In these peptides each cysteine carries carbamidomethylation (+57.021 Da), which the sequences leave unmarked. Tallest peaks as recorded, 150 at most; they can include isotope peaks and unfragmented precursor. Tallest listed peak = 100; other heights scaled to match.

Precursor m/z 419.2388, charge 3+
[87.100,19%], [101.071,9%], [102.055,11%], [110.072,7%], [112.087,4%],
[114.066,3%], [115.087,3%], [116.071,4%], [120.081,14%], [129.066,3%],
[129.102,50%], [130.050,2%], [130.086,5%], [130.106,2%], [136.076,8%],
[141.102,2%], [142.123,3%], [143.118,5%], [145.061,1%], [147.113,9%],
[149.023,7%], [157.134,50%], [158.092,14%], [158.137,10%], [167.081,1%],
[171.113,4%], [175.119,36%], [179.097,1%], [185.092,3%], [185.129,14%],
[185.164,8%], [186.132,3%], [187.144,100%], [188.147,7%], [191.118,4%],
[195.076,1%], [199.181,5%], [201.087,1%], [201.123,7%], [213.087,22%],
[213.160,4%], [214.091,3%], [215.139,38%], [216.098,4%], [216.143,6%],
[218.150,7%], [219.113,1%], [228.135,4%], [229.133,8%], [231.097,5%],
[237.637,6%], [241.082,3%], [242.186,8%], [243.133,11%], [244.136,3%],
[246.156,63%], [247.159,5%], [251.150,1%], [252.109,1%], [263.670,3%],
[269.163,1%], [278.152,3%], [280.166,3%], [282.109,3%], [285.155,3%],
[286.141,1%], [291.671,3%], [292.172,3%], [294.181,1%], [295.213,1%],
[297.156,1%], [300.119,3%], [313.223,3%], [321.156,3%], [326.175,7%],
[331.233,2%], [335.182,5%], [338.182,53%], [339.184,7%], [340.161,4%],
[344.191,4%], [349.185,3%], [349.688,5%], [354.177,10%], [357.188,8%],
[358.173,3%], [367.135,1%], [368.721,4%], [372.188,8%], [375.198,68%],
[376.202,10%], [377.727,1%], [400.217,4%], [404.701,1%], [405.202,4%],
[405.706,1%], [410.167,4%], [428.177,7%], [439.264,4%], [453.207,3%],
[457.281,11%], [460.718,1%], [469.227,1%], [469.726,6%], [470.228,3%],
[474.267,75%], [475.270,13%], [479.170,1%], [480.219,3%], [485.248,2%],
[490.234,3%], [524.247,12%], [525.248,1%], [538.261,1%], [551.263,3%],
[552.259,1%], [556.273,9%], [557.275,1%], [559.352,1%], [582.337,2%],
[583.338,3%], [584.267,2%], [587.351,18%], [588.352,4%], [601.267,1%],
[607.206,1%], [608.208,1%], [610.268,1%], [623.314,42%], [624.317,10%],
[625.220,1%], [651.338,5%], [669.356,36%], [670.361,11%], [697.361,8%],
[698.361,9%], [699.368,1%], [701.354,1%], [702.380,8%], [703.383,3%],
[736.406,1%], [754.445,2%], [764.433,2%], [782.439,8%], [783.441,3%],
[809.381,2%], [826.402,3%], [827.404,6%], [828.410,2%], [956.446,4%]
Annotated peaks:
- y4, 474.267
- y3, 375.198
- y2, 246.156
- y1, 175.119
- b7, 669.356
- y5, 587.351
- y1-NH3, 158.092
- y4 isotope, 475.270
- b5, 457.281
- b7 isotope, 670.361
- imm. E, 102.055
- y3 isotope, 376.202
- b2, 242.186
- y3-H2O, 357.188
- b8, 782.439
- y6, 702.380
- y2-NH3, 229.133
- b7-H2O 2+, 326.175
- y4 2+, 237.637
- y2 isotope, 247.159
- b7 2+, 335.182
- internal-KAGS, 344.191
- internal-AGS, 216.098
- y5 isotope, 588.352
- imm. R-NH3, 112.087
- y7 2+, 400.217
- b5-H2O, 439.264
- b3, 313.223
- internal-SPD, 300.119
- b8 isotope, 783.441
- y3-NH3, 358.173
- y6 isotope, 703.383
- internal-SPD-H2O, 282.109
- b8-H2O, 764.433
- a8, 754.445
- y3-H2O 2+, 179.097
- b3-H2O, 295.213
- y5 2+, 294.181
Likeliest peptide: LKAGSPDIVEAR, probability 0.98
Molecular formula: C54H94N16O18 | Mass error: +1.1 ppm | Matched intensity: 38% | Bonds covered: 9 of 11 | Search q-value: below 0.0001 | From protein: Imidazolonepropionase related amidohydrolase (CCNA_02051, A0A0H3C8U8) | Organism: Caulobacter vibrioides | Order not fixed by the main ion series: L1-K2, G4-S5

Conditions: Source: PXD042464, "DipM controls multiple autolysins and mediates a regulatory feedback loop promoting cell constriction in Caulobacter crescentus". Sample from Caulobacter vibrioides. Sample details: strain: NA1000 derivative; material: cells; extract: anti-FLAG co-immunoprecipitation after formaldehyde crosslinking. Enzymatic digestion was performed using trypsin. Instrument used: Q Exactive Plus. Fragmentation used: HCD.